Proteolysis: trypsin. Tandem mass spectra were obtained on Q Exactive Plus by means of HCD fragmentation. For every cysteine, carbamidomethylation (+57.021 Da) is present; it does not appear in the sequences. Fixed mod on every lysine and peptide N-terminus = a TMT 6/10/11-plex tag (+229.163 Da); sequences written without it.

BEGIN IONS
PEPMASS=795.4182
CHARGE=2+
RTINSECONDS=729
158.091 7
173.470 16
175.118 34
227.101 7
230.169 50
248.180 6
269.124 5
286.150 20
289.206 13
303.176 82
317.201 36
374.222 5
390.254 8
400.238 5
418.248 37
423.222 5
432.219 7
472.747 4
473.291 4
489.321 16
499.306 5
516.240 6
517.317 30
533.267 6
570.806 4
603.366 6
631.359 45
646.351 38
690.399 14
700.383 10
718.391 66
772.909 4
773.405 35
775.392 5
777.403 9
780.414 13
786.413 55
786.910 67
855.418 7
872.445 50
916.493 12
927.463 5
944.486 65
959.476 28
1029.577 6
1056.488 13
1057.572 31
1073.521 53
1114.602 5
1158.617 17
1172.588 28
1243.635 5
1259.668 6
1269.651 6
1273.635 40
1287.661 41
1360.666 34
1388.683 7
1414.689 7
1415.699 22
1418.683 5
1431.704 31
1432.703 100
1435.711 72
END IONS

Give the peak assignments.
158.09 → y1-NH3
175.12 → y1
227.10 → PE internal
230.17 → cleaved tag
286.15 → y2-NH3
289.21 → a1
303.18 → y2
317.20 → b1
390.25 → a2
400.24 → b2-H2O
418.25 → b2
432.22 → y3
489.32 → a3
499.31 → b3-H2O
516.24 → y4-NH3
517.32 → b3
533.27 → y4
603.37 → a4
631.36 → b4
646.35 → y5
690.40 → a5
700.38 → b5-H2O
718.39 → b5
775.39 → y6
786.41 → precursor-H2O 2+
786.91 → precursor-NH3 2+
855.42 → y7-NH3
872.45 → y7
916.49 → a7
927.46 → b7-NH3
944.49 → b7
959.48 → y8
1029.58 → a8
1056.49 → y9-NH3
1057.57 → b8
1073.52 → y9
1158.62 → b9
1172.59 → y10
1259.67 → a10
1269.65 → b10-H2O
1273.64 → y11
1287.66 → b10

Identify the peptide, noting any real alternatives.
STVNSPELTEQR - 99%

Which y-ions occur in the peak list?
y1, y2, y3, y4, y5, y6, y7, y8, y9, y10 and y11.

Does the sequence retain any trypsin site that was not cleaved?
Count: 0.